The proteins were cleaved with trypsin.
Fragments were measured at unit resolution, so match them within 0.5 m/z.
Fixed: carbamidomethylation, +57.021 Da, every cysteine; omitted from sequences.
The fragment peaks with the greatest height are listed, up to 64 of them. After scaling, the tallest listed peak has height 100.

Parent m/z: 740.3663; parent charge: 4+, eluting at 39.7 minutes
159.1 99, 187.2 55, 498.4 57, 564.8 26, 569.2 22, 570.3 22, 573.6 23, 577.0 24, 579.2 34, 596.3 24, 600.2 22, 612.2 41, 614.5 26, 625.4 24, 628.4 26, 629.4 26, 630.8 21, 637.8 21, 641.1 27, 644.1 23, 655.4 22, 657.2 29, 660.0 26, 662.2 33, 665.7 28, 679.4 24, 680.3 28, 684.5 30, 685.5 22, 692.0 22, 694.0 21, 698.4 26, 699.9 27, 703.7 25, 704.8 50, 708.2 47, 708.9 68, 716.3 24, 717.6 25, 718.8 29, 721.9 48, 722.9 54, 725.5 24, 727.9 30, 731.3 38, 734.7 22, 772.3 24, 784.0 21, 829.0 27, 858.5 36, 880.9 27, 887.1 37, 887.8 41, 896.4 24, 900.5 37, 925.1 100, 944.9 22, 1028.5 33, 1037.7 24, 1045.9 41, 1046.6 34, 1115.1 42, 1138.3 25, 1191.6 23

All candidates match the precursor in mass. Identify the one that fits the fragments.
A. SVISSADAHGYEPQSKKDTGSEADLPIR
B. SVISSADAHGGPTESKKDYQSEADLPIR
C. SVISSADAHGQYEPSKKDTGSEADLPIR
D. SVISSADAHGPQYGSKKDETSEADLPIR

Candidate B. Matching the b and y ions to the spectrum gives 15 for A, 20 for B, 15 for C and 15 for D.

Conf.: 0.99
Matched peaks:
| m/z | ion |
|---|---|
| 159.1 | a2 |
| 187.2 | b2 |
| 498.4 | y4 |
| 596.3 | y5-NH3 or y10++ |
| 655.4 | b14++ |
| 660.0 | y17+++ |
| 684.5 | y6 |
| 716.3 | b21+++ |
| 731.3 | b8 |
| 887.1 | y25+++ |
| 900.5 | y8 |
| 925.1 | y26+++ |
| 1028.5 | y9 |
| 1045.9 | y19++ |
| 1138.3 | b22++ |
| 1191.6 | y10 |